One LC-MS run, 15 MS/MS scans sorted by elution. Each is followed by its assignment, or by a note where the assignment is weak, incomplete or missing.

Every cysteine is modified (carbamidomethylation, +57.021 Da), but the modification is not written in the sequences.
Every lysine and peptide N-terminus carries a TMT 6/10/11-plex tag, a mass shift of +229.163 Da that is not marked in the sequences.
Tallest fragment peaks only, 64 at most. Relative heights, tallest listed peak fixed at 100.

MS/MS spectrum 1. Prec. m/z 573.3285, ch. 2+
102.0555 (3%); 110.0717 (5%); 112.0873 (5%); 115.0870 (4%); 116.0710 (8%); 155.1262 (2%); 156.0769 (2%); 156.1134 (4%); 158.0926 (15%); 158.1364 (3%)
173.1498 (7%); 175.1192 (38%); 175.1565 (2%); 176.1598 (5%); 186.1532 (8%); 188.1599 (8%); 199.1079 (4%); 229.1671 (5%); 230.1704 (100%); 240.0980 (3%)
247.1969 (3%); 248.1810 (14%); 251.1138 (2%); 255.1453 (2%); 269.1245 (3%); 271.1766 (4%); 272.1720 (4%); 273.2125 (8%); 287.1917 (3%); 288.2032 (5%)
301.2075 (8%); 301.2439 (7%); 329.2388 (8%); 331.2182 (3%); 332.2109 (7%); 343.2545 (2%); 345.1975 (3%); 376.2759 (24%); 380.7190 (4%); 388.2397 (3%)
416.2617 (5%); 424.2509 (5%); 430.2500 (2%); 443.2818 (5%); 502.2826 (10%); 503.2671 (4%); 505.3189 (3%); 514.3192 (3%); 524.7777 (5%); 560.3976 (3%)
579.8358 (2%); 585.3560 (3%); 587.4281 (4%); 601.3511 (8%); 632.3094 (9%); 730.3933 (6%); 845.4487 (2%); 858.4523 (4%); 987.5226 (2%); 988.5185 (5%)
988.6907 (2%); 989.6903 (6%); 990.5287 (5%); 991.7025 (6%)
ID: ASGGVEQLR
Confidence: strong
Next best: none in contention
PTMs: only the fixed ones; Elemental formula: C45[13C]4H85N14[15N]O16; Calculated mass: 1144.6403 Da; Precursor error: +1.8 ppm; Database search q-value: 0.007
Assignments: 102.0555 [immonium E], 112.0873 [immonium R-NH3], 158.0926 [y1-NH3], 175.1192 [y1], 230.1704 [intact tag], 271.1766 [y2-NH3], 273.2125 [a1], 288.2032 [y2], 301.2075 [b1], 388.2397 [b2], 416.2617 [y3], 502.2826 [b4], 601.3511 [b5], 730.3933 [b6], 845.4487 [y8], 858.4523 [b7]

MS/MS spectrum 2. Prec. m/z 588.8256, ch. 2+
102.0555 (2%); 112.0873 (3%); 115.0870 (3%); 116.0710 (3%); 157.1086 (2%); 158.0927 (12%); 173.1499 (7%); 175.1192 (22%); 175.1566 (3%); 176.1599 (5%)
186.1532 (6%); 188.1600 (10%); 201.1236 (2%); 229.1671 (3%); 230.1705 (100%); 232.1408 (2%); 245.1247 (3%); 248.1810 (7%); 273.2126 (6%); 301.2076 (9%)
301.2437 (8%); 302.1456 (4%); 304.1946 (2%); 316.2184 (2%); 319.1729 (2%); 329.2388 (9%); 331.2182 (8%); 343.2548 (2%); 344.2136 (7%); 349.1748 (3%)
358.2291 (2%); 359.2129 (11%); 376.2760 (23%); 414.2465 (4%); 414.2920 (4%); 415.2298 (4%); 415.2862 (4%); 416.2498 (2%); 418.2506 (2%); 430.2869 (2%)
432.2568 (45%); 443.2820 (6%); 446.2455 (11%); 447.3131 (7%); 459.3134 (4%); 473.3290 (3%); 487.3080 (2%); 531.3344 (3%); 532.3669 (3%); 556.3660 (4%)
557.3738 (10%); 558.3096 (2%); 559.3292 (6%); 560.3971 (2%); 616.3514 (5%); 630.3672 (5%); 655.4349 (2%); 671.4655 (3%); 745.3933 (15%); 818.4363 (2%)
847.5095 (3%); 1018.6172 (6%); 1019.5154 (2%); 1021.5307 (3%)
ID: ESIADLGSR
Confidence: strong
Next best: none in contention
PTMs: only the fixed ones; Elemental formula: C46[13C]4H86N13[15N]O18; Calculated mass: 1175.6349 Da; Precursor error: +1.5 ppm; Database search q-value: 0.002
Assignments: 102.0555 [immonium E], 112.0873 [immonium R-NH3], 157.1086 [y1-H2O], 158.0927 [y1-NH3], 175.1192 [y1], 230.1705 [intact tag], 245.1247 [y2-NH3], 302.1456 [y3-NH3], 319.1729 [y3], 331.2182 [a1], 359.2129 [b1], 414.2465 [y4-H2O], 415.2298 [y4-NH3], 418.2506 [a2], 432.2568 [y4], 446.2455 [b2], 531.3344 [a3], 559.3292 [b3], 630.3672 [b4], 745.3933 [b5], 818.4363 [y8]

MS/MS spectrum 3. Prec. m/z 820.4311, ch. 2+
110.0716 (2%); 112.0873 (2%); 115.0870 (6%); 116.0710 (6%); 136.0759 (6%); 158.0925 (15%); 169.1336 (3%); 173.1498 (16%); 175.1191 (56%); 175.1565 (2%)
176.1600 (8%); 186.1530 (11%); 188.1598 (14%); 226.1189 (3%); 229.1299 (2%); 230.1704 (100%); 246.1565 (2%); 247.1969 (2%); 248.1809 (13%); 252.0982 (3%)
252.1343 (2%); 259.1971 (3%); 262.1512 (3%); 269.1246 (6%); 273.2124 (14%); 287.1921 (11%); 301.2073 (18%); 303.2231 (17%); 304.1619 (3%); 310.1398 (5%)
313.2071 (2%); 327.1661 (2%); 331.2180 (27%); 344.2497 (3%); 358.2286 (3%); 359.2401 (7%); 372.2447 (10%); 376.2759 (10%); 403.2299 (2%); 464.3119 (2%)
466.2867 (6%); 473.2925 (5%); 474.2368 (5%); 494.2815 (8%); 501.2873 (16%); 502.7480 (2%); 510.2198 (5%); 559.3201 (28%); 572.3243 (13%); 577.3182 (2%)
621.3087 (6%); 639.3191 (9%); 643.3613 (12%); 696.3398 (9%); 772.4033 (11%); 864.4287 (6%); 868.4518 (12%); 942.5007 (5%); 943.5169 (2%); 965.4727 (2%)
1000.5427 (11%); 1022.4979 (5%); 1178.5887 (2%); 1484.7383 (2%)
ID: AAEAAEPPDAELAR
Confidence: very strong
Next best: none in contention
PTMs: only the fixed ones; Elemental formula: C67[13C]4H115N18[15N]O25; Calculated mass: 1638.8416 Da; Precursor error: +3.7 ppm; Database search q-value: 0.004
Assignments: 112.0873 [immonium R-NH3], 158.0925 [y1-NH3], 175.1191 [y1], 229.1299 [y2-NH3], 230.1704 [intact tag], 246.1565 [y2], 273.2124 [a1], 301.2073 [b1], 310.1398 [internal PPD], 344.2497 [a2], 359.2401 [y3], 372.2447 [b2], 473.2925 [a3], 501.2873 [b3], 510.2198 [internal PPDAE], 559.3201 [y5], 572.3243 [b4], 643.3613 [b5], 772.4033 [b6], 868.4518 [y8]

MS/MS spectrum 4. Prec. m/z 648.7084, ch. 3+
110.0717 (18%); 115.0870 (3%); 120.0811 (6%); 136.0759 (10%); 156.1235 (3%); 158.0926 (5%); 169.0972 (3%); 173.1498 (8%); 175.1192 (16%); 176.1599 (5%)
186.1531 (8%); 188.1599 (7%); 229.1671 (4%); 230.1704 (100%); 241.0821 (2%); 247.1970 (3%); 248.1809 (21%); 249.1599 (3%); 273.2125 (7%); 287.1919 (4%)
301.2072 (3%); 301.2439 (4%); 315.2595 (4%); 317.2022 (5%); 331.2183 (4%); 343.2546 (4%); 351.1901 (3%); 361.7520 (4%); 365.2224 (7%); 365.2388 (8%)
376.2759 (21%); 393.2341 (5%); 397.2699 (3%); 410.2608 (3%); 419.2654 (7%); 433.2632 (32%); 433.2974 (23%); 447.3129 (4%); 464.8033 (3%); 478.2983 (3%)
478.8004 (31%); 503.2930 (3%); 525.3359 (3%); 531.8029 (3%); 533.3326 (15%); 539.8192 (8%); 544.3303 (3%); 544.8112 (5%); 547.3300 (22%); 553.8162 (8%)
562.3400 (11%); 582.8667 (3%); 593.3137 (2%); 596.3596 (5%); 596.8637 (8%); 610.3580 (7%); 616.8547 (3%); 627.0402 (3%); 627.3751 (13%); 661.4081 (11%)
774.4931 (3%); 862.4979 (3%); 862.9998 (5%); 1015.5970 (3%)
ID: YKDM(+15.99)GTIVEGK
Confidence: strong
Next best: none in contention
PTMs: oxidation on M4; Elemental formula: C78[13C]12H149N16[15N]3O25S; Calculated mass: 1943.1006 Da; Precursor error: +1.4 ppm; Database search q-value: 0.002
Assignments: 136.0759 [immonium Y], 230.1704 [intact tag], 365.2388 [a1], 376.2759 [y1], 393.2341 [b1], 433.2632 [b3(2+)], 433.2974 [y2], 544.3303 [y3-H2O], 562.3400 [y3], 627.3751 [parent-CH4SO(3+)], 661.4081 [y4], 774.4931 [y5], 1015.5970 [y8-CH4SO]

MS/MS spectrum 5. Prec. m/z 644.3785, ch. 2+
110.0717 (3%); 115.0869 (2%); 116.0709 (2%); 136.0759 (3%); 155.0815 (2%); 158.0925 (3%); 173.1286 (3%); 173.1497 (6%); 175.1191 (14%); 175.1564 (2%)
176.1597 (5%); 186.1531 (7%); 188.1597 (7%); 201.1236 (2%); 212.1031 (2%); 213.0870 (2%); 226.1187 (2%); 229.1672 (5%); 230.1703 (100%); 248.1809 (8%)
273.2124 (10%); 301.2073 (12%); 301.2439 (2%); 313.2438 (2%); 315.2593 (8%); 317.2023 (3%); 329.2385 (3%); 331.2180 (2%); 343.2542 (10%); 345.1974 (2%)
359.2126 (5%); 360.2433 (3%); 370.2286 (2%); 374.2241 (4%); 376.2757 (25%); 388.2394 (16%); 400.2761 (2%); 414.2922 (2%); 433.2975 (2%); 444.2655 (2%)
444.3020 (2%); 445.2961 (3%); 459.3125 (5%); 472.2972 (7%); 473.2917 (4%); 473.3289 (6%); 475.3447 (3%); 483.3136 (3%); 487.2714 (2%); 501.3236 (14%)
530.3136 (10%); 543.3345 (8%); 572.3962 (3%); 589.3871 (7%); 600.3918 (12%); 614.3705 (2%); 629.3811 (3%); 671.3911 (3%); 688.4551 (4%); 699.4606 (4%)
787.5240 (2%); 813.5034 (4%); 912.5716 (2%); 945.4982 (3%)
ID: IAEAGLSIER
Confidence: moderate
Next best: none in contention
Assignments: 158.0925 [y1-NH3], 175.1191 [y1], 230.1703 [intact tag], 315.2593 [a1], 343.2542 [b1], 414.2922 [b2], 543.3345 [b3], 614.3705 [b4], 671.3911 [b5], 945.4982 [y9]

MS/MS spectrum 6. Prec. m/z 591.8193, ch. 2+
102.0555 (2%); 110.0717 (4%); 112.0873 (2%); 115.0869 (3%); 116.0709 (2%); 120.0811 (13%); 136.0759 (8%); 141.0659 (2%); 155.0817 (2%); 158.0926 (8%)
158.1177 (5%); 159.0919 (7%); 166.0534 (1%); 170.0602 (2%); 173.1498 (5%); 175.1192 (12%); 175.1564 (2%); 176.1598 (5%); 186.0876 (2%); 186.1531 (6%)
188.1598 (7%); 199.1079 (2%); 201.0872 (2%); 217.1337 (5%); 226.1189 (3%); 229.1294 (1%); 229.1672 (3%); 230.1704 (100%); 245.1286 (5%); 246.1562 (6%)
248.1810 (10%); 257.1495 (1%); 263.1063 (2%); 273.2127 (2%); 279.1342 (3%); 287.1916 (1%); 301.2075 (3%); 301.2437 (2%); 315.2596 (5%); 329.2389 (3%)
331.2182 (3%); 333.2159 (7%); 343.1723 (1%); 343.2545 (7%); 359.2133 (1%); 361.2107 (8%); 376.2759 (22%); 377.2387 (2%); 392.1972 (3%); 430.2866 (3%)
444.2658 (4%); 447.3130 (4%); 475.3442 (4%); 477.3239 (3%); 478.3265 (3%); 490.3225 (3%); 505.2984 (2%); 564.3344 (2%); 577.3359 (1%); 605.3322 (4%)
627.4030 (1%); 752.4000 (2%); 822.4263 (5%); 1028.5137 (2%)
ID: MPFFANAR
Confidence: moderate
Next best: none in contention
Assignments: 112.0873 [immonium R-NH3], 120.0811 [immonium F], 158.0926 [y1-NH3], 175.1192 [y1], 229.1294 [y2-NH3], 230.1704 [intact tag], 246.1562 [y2], 333.2159 [a1], 343.1723 [y3-NH3], 361.2107 [b1], 577.3359 [a3], 605.3322 [b3], 752.4000 [b4], 822.4263 [y7]

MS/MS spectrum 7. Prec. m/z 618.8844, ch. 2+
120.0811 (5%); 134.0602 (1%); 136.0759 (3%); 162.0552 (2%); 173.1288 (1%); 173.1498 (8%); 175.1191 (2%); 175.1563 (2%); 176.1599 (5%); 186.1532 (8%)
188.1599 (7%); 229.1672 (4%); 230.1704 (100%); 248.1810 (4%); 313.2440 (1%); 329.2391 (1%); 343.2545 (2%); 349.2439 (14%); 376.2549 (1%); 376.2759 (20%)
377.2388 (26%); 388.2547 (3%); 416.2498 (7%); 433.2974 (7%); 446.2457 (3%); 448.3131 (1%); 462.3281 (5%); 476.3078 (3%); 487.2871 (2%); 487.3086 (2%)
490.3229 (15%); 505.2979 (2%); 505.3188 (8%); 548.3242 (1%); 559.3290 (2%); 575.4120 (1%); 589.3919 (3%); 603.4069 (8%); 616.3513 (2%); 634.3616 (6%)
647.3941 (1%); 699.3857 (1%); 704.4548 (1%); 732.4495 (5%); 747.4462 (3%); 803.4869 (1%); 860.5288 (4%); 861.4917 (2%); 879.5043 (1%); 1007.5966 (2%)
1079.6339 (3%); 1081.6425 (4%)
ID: no confident match

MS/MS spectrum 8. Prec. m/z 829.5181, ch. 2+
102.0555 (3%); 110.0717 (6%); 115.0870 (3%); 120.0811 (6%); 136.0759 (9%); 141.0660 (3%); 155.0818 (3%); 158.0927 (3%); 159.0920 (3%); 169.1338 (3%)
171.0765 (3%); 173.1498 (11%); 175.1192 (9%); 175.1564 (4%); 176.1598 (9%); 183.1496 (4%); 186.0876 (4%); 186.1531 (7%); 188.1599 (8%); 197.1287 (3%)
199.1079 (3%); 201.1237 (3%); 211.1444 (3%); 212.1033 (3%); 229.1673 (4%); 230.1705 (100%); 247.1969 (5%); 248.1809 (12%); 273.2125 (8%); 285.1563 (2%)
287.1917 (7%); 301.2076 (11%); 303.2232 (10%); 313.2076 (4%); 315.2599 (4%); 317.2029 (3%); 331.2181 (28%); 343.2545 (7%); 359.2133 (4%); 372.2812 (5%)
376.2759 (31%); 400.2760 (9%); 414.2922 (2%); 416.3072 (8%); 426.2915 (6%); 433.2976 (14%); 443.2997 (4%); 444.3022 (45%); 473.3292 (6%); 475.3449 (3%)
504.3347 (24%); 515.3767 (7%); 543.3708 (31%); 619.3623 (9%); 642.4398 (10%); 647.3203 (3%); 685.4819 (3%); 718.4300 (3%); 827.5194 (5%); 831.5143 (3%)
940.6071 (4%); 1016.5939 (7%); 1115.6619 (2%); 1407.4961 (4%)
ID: no confident match

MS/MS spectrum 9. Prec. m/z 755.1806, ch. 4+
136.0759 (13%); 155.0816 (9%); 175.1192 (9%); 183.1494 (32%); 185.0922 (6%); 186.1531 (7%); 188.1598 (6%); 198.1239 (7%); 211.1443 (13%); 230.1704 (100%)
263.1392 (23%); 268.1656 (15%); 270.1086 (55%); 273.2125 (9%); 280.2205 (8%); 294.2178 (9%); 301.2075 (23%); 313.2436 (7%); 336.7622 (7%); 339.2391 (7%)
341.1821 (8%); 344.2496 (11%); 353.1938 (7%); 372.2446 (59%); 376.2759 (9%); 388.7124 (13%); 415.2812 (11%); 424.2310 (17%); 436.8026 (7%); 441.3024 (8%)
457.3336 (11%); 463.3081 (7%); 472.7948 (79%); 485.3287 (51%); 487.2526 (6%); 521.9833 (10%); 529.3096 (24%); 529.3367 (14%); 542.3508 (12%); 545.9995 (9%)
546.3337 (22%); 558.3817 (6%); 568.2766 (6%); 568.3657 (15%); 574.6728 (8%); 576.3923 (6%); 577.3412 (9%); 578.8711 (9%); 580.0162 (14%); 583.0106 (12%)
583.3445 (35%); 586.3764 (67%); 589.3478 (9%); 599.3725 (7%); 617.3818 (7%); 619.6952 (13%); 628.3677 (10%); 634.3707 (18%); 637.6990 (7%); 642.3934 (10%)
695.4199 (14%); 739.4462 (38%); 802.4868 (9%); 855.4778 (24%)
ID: no reliable match

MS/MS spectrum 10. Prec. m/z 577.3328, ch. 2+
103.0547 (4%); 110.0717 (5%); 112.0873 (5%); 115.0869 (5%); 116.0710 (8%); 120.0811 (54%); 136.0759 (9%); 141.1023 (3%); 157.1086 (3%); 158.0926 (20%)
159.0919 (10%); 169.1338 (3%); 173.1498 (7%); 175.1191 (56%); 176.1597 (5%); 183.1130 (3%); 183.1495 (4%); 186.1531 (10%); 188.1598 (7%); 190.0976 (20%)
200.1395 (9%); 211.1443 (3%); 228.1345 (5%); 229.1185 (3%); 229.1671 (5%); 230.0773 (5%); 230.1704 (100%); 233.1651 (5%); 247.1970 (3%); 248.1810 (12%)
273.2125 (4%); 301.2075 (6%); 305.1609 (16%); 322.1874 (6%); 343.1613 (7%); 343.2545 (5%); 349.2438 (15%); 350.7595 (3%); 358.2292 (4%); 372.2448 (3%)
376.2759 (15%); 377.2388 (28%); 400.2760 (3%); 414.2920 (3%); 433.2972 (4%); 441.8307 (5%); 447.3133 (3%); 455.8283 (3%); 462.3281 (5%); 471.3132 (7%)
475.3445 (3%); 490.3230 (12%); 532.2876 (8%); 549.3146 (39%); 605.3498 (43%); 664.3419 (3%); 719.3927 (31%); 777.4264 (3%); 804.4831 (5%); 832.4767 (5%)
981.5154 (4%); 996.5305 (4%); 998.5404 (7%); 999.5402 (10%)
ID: not identified

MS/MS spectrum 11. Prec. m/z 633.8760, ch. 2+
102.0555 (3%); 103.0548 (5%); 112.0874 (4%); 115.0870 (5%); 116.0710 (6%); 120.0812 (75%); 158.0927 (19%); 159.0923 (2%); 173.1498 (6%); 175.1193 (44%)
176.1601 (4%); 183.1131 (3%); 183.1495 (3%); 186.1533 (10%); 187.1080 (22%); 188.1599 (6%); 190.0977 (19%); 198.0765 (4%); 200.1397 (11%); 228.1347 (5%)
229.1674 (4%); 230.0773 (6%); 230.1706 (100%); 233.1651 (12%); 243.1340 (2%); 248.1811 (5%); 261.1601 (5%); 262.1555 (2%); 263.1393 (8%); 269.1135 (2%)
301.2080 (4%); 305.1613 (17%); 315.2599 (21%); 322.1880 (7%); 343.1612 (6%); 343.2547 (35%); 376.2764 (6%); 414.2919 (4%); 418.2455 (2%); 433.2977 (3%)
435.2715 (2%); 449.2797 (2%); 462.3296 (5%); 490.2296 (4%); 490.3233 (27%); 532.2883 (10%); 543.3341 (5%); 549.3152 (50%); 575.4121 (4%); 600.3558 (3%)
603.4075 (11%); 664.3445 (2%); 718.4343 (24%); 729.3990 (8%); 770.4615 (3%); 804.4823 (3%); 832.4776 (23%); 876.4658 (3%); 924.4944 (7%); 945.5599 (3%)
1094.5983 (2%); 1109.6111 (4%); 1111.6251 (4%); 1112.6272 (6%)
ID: unassigned

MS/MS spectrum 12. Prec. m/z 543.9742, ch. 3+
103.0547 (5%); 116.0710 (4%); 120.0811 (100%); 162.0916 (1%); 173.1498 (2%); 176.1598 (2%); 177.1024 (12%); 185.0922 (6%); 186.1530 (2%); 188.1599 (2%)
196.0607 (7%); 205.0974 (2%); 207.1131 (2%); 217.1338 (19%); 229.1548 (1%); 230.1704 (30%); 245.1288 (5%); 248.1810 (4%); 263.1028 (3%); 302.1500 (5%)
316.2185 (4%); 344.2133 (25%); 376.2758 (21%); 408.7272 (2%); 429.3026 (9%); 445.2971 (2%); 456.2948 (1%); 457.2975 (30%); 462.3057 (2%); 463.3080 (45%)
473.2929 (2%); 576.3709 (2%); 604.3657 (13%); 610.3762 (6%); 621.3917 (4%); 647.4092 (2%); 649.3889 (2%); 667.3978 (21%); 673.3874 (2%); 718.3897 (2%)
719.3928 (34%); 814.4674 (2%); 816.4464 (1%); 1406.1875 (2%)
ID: M(+15.99)AASLPFFGSK
Confidence: weak
Next best: M(+15.99)AASLPFGFSK, very weak
Assignments, assuming the first: 120.0811 [immonium F], 177.1024 [internal FG-CO], 205.0974 [internal FG], 217.1338 [internal PF-CO], 230.1704 [intact tag], 245.1288 [internal PF], 376.2758 [y1], 445.2971 [y2-H2O], 463.3080 [y2], 649.3889 [y4-H2O], 667.3978 [y4], 719.3928 [b5], 814.4674 [y5], 816.4464 [b6]

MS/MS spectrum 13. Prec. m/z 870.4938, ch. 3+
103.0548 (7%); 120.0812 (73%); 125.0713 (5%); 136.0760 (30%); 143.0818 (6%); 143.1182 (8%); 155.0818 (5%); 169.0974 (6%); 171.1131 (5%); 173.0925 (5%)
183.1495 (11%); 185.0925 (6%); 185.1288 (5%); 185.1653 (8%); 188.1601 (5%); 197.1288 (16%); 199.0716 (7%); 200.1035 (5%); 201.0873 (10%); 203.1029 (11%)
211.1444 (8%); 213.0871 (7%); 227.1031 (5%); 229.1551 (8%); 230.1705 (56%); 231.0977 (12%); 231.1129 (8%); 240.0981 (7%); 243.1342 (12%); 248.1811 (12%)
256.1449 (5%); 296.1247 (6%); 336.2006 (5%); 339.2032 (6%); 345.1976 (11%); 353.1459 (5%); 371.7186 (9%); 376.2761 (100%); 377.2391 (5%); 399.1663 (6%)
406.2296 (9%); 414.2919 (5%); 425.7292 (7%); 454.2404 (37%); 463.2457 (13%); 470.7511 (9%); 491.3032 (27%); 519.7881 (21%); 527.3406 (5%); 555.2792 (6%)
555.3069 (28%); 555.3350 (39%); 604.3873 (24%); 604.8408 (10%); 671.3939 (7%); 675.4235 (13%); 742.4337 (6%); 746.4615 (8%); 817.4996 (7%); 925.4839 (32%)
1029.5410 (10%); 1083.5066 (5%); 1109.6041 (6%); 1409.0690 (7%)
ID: no confident match

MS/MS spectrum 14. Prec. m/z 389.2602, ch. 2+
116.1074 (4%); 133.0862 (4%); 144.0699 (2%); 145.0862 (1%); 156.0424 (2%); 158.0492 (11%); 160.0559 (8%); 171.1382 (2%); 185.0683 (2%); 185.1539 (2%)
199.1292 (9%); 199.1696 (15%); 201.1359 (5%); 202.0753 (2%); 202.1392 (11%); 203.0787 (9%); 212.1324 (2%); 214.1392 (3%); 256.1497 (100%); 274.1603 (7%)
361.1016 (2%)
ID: no peptide assigned

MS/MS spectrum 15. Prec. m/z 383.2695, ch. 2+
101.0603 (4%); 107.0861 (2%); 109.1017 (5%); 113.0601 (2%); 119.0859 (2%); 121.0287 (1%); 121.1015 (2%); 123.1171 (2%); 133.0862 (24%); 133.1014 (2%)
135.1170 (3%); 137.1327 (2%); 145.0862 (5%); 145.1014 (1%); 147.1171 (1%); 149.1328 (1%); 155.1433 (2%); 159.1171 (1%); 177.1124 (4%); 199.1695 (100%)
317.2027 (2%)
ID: none found

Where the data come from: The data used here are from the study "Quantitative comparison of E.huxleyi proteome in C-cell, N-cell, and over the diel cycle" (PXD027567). Sample origin: Emiliania huxleyi. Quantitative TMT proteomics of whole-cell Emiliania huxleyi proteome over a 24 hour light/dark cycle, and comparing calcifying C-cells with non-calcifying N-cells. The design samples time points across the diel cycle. Digestion of the proteins employed trypsin. Instrument: Q Exactive HF; fragmentation: HCD.